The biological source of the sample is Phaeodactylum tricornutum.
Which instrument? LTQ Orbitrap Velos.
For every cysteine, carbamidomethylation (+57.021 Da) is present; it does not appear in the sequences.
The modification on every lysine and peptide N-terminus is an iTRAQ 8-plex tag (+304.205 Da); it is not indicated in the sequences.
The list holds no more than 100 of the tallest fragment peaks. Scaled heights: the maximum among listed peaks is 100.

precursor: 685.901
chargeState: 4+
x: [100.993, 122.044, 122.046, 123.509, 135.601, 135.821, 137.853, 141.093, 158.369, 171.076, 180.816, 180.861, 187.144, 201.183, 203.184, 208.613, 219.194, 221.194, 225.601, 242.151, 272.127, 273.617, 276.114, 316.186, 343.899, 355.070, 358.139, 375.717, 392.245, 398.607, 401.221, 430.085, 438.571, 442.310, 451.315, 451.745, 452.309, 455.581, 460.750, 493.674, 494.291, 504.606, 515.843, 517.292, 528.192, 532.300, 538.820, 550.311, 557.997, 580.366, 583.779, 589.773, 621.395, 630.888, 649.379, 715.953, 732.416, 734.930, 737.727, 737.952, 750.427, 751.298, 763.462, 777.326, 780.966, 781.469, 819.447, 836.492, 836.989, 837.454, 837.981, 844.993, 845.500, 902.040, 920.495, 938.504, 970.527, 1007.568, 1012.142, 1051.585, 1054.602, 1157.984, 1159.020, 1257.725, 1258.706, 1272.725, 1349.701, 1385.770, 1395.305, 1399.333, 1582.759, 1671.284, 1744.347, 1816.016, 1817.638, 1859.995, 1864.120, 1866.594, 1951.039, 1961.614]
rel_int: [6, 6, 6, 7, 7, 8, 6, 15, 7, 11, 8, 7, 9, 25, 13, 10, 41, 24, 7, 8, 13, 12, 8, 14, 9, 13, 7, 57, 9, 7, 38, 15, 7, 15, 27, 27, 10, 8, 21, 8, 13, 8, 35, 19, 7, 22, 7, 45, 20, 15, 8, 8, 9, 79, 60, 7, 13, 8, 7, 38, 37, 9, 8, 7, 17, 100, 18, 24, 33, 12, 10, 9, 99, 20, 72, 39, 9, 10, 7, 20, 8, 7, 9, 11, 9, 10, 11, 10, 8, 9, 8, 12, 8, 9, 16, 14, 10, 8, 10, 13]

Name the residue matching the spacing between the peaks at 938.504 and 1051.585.
Subtraction gives 113.081, which matches the residue mass of leucine or isoleucine (L/I) (113.084).

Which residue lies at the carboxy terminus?
Lysine, i.e. K.

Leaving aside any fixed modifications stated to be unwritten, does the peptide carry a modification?
No.

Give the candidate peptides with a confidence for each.
SGTVTSTLQSTLTEFKK
Match probability: 0.99
Not ruled out: none found

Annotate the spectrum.
int(LQ)	242.151
int(TLT)	316.186
b1	392.245
y2++	442.310
y1	451.315
y3++	515.843
b3-H2O	532.300
b3	550.311
y4++	580.366
y5++	630.888
b4	649.379
b5-H2O	732.416
y7++	737.952
b5	750.427
y8++	781.469
b6-H2O	819.447
y9-H2O++	836.492
y9-NH3++	836.989
b6	837.454
y9++	845.500
y10++	902.040
b7-H2O	920.495
b7	938.504
b8	1051.585

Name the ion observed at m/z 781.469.
What appears at m/z 781.469 is y8++, namely the last 8 residues (STLTEFKK), charge 2+.